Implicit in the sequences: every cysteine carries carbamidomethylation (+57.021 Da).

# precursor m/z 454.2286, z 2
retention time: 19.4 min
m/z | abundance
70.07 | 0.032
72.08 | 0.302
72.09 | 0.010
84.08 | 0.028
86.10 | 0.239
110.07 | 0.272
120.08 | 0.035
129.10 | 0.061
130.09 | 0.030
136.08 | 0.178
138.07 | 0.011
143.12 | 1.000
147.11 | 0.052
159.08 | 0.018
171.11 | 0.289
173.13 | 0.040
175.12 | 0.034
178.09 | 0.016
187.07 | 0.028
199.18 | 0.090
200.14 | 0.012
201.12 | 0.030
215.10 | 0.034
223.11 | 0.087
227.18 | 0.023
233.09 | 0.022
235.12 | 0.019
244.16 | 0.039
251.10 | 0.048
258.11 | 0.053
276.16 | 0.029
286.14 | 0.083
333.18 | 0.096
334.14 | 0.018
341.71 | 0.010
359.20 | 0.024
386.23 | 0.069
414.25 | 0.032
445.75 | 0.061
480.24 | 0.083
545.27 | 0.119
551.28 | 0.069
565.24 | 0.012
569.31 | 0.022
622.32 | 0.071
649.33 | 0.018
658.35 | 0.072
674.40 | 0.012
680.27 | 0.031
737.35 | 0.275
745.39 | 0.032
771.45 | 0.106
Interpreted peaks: 147.11 (y1); 276.16 (y2); 333.18 (y3); 480.24 (y4); 551.28 (y5); 622.32 (y6); 737.35 (y7); 171.11 (b2); 286.14 (b3); 129.10 (y1-H2O); 130.09 (y1-NH3); 143.12 (a2); 159.08 (DA-CO internal); 187.07 (DA internal); 215.10 (VD internal); 258.11 (DAA internal); 334.14 (FGE internal); 72.08 (imm V); 84.08 (imm K-NH3); 120.08 (imm F)
Peptide call: AVDAAFGEK - firm
Modified residues: none
Precursor error: -2.3 ppm
Cleavages seen: 7 of 8
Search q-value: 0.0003
Taxon: Psylliodes chrysocephalus
Precursor neutral mass: 906.443 Da

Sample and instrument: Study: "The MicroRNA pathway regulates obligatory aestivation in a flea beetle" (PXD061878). The sample material stems from Psylliodes chrysocephalus. Experimental condition: material: whole body, adult females (pool of 4). Protein digestion was performed with trypsin. Fragmentation: HCD; instrument: Q Exactive.